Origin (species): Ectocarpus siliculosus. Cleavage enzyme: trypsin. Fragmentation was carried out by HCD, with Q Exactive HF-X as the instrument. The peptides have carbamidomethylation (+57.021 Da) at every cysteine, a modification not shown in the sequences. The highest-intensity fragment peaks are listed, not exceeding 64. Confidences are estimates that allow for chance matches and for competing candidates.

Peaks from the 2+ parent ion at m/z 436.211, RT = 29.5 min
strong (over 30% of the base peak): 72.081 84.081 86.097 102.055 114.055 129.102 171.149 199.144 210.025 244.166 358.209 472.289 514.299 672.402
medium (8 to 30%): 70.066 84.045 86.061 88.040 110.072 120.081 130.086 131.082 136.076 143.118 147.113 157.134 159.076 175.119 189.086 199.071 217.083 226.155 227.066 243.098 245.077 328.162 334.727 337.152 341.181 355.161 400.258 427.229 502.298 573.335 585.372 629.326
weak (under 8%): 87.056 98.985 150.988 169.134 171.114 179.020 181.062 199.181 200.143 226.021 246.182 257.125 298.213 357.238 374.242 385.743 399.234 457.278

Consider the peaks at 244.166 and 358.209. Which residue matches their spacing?
The gap is 114.043, which matches asparagine (N), residue mass 114.043.

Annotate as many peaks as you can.
y1 +K 147.113, y2 +P 244.166, y3 +N 358.209, y4 +V 457.278, y5 +G 514.299, y6 +D 629.326, b1 +(ac)-A 114.055, b2 +E 243.098, y1-H2O 129.102, y1-NH3 130.086, y2-H2O 226.155, y3-NH3 341.181, a1 86.061, imm. P 70.066, imm. V 72.081, imm. E-H2O 84.045, imm. K-NH3 84.081, imm. N 87.056, imm. D 88.040, imm. E 102.055

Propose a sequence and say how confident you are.
(ac)-AEDGVNPK
Certainty: 0.99
Probable co-eluting peptide: VVVAGAGAVK, 2+, precursor 435.77. Ions: b2 199.144, y2 246.182, b3 298.213, y4 374.242, y6 502.298, y7 573.335, y8 672.402